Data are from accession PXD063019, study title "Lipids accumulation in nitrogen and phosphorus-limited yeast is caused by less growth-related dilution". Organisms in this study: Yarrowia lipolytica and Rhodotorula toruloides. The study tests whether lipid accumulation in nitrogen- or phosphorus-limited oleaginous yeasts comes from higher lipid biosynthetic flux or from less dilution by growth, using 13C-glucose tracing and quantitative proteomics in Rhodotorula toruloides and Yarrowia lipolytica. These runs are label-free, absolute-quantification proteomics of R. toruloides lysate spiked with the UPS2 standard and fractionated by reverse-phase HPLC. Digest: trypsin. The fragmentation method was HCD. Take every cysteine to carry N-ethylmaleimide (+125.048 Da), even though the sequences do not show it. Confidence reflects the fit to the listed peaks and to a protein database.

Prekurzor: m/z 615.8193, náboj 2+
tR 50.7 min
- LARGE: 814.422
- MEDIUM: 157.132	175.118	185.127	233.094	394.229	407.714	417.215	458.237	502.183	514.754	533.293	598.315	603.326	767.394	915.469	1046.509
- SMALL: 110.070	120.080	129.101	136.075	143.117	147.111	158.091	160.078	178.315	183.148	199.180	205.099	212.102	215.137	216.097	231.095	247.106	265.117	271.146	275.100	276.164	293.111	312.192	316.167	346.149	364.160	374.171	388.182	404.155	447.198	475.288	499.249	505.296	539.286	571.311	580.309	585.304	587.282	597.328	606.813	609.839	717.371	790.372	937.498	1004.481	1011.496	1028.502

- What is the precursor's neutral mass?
  1229.624 Da, the result of (m/z minus 1.00728) times 2.

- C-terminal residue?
  Arginine, written R.

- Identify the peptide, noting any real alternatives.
  AIMTPNPMVTR
Chance of being right: 0.99
Lower-ranked matches: -

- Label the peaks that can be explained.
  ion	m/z
a2	157.132
y1-17	158.091
y1	175.118
b2	185.127
int(MT-28)	205.099
int(PN)	212.102
int(MT)	233.094
y2	276.164
b3	316.167
y7^2	407.714
b4	417.215
y8^2	458.237
y9-18^2	514.754
y5	603.326
parent-18^2	606.813
y6	717.371
y7	814.422
y8	915.469
y9-18	1028.502
y9	1046.509